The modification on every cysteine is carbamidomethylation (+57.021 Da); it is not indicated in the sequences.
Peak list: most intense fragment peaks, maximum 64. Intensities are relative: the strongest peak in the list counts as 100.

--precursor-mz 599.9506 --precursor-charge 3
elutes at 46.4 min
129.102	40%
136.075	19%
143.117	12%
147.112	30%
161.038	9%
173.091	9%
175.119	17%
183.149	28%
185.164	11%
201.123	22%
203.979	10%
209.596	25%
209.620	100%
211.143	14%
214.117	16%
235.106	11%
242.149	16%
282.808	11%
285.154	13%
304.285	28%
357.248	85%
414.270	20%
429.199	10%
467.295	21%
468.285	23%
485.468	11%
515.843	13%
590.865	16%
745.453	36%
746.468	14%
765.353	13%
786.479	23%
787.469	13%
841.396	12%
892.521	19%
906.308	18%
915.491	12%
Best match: IGEECDSDFFLQPLK (confidence 0.90)
Chemical formula: C80H120N18O27S
Precursor mass error: +0.5 ppm
Intensity explained: 37%
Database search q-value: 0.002
Protein: Eukaryotic translation initiation factor 3 subunit E (TGGT1_273520, A0A125YQR1)
Taxon: Toxoplasma gondii
Observed mass: 1796.830 Da
Peak labels:
129.102	40% [y1-18]
136.075	19% [?]
143.117	12% [a2]
147.112	30% [y1]
161.038	9% [?]
173.091	9% [?]
175.119	17% [?]
183.149	28% [?]
185.164	11% [?]
201.123	22% [?]
203.979	10% [?]
209.596	25% [?]
209.620	100% [?]
211.143	14% [?]
214.117	16% [?]
235.106	11% [?]
242.149	16% [?]
282.808	11% [?]
285.154	13% [?]
304.285	28% [?]
357.248	85% [y3]
414.270	20% [?]
429.199	10% [b4]
467.295	21% [y4-18]
468.285	23% [y4-17]
485.468	11% [?]
515.843	13% [?]
590.865	16% [?]
745.453	36% [y6]
746.468	14% [?]
765.353	13% [?]
786.479	23% [?]
787.469	13% [?]
841.396	12% [?]
892.521	19% [y7]
906.308	18% [b8]
915.491	12% [?]

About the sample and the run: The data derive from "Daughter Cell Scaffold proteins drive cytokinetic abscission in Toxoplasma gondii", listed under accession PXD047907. The biological source of the sample is Toxoplasma gondii GT1. Proteolysis was carried out with trypsin. Data were collected on Q Exactive.